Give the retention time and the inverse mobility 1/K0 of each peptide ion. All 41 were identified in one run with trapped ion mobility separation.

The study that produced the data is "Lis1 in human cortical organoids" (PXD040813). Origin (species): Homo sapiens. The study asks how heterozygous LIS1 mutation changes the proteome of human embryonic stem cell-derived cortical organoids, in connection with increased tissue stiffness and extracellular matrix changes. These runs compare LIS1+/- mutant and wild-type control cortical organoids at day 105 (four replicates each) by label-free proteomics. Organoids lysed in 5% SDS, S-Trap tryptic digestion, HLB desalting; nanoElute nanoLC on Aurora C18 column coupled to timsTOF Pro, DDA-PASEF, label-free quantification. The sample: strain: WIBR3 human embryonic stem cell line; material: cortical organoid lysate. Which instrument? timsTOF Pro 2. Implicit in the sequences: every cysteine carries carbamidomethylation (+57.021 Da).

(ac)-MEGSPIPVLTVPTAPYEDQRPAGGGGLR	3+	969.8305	77.9	0.974
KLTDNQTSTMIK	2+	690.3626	16.7	0.950
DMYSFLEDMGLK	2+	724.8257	90.2	0.955
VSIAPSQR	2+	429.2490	11.7	0.738
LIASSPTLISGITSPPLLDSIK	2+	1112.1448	85.4	1.218
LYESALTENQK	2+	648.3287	24.8	0.906
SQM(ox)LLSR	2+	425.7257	11.9	0.746
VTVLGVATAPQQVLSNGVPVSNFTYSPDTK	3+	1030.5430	79.1	1.068
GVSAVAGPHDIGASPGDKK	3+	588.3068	17.8	0.863
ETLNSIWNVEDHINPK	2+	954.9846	56.2	1.106
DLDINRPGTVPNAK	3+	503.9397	30.6	0.811
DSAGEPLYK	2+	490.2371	17.2	0.792
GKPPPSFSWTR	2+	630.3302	27.5	0.907
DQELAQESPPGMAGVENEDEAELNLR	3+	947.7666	61.1	0.969
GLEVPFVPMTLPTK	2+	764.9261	77.8	0.967
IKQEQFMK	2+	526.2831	11.6	0.842
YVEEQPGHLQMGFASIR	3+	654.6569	49.9	0.832
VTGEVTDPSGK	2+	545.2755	10.3	0.827
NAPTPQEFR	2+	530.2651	19.2	0.815
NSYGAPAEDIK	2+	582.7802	21.3	0.855
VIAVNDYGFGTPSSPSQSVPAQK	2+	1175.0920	52.1	1.216
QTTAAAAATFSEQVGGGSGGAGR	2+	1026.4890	37.2	1.115
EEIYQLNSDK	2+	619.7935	28.0	0.878
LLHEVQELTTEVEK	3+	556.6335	56.9	0.817
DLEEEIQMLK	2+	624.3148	63.2	0.898
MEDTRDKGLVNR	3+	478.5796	8.4	0.757
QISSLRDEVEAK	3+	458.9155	22.6	0.788
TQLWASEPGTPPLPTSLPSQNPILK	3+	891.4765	76.3	0.972
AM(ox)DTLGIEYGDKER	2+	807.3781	27.9	1.051
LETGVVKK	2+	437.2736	6.7	0.769
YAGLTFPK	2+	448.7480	40.8	0.766
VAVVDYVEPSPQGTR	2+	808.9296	43.4	0.998
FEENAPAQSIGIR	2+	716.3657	39.1	0.950
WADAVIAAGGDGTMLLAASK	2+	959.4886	69.1	1.123
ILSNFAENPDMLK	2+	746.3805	53.5	0.999
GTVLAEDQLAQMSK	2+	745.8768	45.3	0.979
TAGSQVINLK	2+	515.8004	24.9	0.819
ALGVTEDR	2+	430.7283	12.5	0.754
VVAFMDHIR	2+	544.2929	35.8	0.848
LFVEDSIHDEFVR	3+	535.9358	54.4	0.811
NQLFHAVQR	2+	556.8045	18.5	0.849